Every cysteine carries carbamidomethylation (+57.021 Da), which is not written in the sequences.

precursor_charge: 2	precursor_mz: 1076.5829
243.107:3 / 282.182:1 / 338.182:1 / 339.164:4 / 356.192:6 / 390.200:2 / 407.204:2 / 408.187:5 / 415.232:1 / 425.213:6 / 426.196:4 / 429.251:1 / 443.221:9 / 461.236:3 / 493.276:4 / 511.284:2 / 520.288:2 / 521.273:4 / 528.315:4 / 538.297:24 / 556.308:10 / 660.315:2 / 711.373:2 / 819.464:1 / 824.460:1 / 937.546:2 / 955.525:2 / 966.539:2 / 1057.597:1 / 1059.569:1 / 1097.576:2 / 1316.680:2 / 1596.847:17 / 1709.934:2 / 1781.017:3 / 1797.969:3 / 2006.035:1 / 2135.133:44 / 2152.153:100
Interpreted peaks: 243.107 (b2) | 282.182 (int(PLA)) | 338.182 (b3-H2O) | 339.164 (b3-NH3) | 356.192 (b3) | 390.200 (y3) | 425.213 (b4-H2O) | 426.196 (b4-NH3) | 429.251 (int(PLAF)) | 443.221 (b4) | 461.236 (y4) | 528.315 (a5) | 538.297 (b5-H2O) | 556.308 (b5) | 660.315 (int(PLAFAC)) | 711.373 (y6) | 819.464 (b8-H2O) | 824.460 (y7) | 937.546 (y8) | 955.525 (y17^2+) | 966.539 (b9-H2O) | 1097.576 (y9) | 1596.847 (y14) | 1709.934 (y15) | 2006.035 (b18) | 2152.153 (p)
ID: QNLSIPLAFACLLHLANEK
Posterior probability: 99%
Modified residues: only the fixed ones
Elemental formula: C97H158N26O27S
Monoisotopic mass: 2151.1510 Da
Precursor mass error: +0.1 ppm
Cleavages seen: 11 of 18
Source protein: Condensin complex subunit 2 (Ncaph, Q8C156)
Protein positions: 694-712
Species: Mus musculus
Precursor neutral mass: 2151.151 Da
Termini: one end was not made by the enzyme
Order taken from the database: Q1-N2, P6-A10, H14-L15, N17-E18

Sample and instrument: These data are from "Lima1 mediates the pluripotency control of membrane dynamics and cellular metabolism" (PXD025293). Species of origin: Mus musculus. Conditions of this sample: treatment: proximity-dependent biotinylation of Lima1 interactors; extract: anti-biotin antibody enrichment of biotinylated peptides. Cleavage enzyme: trypsin. Recorded on timsTOF Pro. The peak lists were processed by MaxQuant, which moves fragments of known charge to their 1+ m/z.